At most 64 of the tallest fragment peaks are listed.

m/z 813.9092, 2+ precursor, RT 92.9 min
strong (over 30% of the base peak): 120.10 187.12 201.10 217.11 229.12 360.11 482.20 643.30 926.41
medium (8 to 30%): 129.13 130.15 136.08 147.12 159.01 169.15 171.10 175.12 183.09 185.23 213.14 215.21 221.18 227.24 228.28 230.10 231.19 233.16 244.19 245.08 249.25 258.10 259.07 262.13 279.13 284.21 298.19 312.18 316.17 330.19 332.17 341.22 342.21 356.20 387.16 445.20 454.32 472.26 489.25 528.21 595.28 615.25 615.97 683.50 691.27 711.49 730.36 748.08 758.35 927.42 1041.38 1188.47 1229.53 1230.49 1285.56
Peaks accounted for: 926.41 y8 | 229.12 b2 | 201.10 a2 | 120.10 Imm-F | 643.30 y11 2+ | 482.20 y4 | 1041.38 y9 | 129.13 y1-H2O | 147.12 y1 | 136.08 Imm-Y | 595.28 y5 | 1285.56 y11 | 927.42 y8 13C | 342.21 b3 | 262.13 y2 | 1188.47 y10 | 758.35 y6
Rank 1: DLLPFDPAYIGYDK - 99%
Monoisotopic mass: 1625.7977 Da; Precursor mass error: +3.8 ppm; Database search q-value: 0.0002; Organism: Salmonella phage; Residues whose order the peaks leave open: D1-L2, P7-A8, G11-Y12

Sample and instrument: Organism of origin: Salmonella phage SPN3US. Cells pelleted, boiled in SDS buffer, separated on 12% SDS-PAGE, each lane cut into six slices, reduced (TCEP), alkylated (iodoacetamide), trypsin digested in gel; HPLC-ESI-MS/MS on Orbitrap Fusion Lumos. Recorded for this sample: material: cells; medium: M9CA medium with glucose. Proteolysis was carried out with trypsin. Spectra were acquired on Orbitrap Fusion Lumos. Fragment masses are of low resolution, good to about 0.5 m/z.